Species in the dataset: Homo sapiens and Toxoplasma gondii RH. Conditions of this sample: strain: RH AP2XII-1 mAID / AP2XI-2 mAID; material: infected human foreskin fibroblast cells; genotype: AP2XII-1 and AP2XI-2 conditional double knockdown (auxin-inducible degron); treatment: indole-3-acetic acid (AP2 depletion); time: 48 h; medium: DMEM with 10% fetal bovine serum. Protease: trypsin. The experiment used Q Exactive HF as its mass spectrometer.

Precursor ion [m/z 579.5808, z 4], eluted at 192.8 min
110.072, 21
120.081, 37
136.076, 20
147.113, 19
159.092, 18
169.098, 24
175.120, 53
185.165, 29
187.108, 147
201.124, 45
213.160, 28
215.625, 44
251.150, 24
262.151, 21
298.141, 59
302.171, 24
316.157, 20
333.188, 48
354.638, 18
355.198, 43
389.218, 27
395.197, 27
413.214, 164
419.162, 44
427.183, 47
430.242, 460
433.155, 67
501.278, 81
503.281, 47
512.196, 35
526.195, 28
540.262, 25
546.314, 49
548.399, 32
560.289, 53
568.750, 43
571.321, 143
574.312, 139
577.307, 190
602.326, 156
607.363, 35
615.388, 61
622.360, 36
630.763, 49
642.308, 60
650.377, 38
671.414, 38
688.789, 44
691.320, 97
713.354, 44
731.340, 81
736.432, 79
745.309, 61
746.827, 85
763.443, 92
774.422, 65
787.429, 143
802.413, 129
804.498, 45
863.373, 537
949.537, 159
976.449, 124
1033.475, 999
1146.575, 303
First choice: VLLLHLDKLPAEELETAPASR (prob. 90%)
Modifications: none
Formula: C104H175N27O32
Monoisotopic mass: 2314.2896 Da
Bond coverage: 9 of 20
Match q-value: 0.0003
Protein: Sporozoite protein with an altered thrombospondin repeat SPATR (BN1205_013890, B9PY79)
Measured neutral mass: 2314.294 Da
Order not fixed by the main ion series: V1-L2, L3-D7, K8-E13, L14-E15
What each peak is:
175.12	y1
262.15	y2
333.19	y3
430.24	y4
215.63	y4++
501.28	y5
602.33	y6
213.16	b2
804.50	b7
736.43	b13++
413.21	y4-NH3
713.35	y7-H2O
185.17	a2
298.14	internal PAE
427.18	internal PAEE
110.07	imm. H